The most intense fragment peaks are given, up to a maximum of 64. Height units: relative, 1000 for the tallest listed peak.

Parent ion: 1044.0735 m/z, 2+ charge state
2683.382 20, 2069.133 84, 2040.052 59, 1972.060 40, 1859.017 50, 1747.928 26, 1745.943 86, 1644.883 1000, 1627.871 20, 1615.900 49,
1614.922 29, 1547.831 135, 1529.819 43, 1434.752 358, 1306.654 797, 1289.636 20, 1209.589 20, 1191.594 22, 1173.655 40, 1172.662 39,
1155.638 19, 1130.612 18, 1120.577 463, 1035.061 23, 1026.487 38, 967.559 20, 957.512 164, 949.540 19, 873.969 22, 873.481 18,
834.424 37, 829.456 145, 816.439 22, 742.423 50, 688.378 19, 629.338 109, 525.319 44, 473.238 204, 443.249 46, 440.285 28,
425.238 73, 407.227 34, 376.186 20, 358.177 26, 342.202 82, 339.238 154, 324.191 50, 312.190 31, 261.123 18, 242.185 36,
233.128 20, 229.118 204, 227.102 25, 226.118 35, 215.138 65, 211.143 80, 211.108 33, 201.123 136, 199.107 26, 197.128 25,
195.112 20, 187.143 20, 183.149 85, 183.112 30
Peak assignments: 183.149: int(PL-CO) | 187.143: int(LT-CO) | 195.112: int(PP) | 197.128: int(LT-H2O) | 199.107: int(TP) | 201.123: a2 | 211.108: b2-H2O | 211.143: int(PL) | 215.138: int(LT) | 229.118: b2 | 242.185: int(LK) | 261.123: y2-H2O | 312.190: int(LTP) | 324.191: b3-H2O | 339.238: int(PLK) | 342.202: b3 | 358.177: y3-H2O | 376.186: y3 | 425.238: b4-H2O | 440.285: int(TPLK) | 443.249: b4 | 473.238: y4 | 525.319: int(PLKW) | 629.338: y5 | 688.378: int(PLKWY) | 742.423: y6 | 816.439: int(PLKWYQ) | 829.456: y7 | 949.540: b8-H2O | 957.512: y8 | 967.559: b8 | 1035.061: p-H2O^2+ | 1120.577: y9 | 1130.612: b9 | 1289.636: y10-NH3 | 1306.654: y10 | 1434.752: y11 | 1529.819: y12-H2O | 1547.831: y12 | 1627.871: y13-NH3 | 1644.883: y13 | 1745.943: y14 | 1859.017: y15 | 1972.060: b16
Call: EVLTPLKWYQSIRPPYP [almost certain, 99%]
Mass error: +3.5 ppm
Bond coverage: 14 of 16
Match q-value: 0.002

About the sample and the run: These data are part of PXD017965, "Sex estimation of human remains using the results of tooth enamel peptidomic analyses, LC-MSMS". Taxonomy: Homo sapiens. The sample: material: tooth enamel (archaeological remains). No digest: the peptides were measured without adding a protease. Spectrometer: Q Exactive.